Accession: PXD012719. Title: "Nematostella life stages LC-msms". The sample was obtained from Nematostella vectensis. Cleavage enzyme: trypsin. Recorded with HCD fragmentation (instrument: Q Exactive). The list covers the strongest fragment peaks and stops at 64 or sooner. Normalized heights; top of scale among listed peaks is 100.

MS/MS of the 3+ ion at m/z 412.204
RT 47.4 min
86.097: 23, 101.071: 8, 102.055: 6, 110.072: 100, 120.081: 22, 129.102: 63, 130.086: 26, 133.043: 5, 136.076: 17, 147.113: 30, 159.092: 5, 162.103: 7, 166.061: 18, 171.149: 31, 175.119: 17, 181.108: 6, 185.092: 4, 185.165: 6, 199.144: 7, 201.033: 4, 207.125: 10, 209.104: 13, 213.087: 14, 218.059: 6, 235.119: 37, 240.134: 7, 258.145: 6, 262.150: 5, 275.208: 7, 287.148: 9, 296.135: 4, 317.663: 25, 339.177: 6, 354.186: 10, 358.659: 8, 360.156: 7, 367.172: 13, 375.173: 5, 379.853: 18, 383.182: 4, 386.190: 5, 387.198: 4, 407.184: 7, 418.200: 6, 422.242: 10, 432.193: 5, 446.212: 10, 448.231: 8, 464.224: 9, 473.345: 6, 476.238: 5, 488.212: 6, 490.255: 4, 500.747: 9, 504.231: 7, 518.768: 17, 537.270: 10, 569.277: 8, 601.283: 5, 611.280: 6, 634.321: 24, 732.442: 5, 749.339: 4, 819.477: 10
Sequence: PHASAHPDFQK (prob. 99%)
Modifications: none | Molecular formula: C55H79N17O16 | Calculated monoisotopic mass: 1233.5891 Da | Bond coverage: 7 of 10 | Observed mass: 1233.590 Da | Specificity: one end was not made by the enzyme
Peaks accounted for: 110.072: Imm-H | 129.102: y1-H2O | 235.119: b2 | 147.113: y1 | 130.086: y1-NH3 | 317.663: y5^2 | 634.321: y5 | 120.081: Imm-F | 379.853: y10^3 | 213.087: int. PD | 367.172: int. HASA | 209.104: int. HA | 207.125: a2 | 422.242: y3 | 446.212: b5-H2O | 537.270: y4 | 500.747: y9^2 | 464.224: b5 | 101.071: Imm-Q | 569.277: y10^2 | 407.184: b8^2 | 360.156: int. PDF | 181.108: int. HA-CO | 488.212: int. PDFQ | 258.145: y2-NH3 | 601.283: b6 | 375.173: b4-H2O | 386.190: y6^2 | 185.092: int. PD-CO | 296.135: int. HAS